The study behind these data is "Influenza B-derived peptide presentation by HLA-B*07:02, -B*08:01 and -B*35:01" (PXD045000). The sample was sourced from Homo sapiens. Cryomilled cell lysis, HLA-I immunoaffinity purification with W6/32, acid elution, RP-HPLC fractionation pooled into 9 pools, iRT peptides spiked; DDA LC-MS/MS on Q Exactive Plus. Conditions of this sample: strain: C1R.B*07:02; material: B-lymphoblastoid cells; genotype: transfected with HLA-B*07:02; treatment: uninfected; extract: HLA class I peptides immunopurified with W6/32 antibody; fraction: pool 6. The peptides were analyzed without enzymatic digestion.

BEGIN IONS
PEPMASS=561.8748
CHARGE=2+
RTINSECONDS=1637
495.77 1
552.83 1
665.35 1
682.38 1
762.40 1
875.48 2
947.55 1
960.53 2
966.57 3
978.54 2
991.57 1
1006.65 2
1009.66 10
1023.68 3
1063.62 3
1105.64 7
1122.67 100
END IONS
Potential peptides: {"VPAVAKLRRL": "60%"}
Measured neutral mass: 1121.735 Da
Annotated peaks: 1006.65 y9-NH3, 1023.68 y9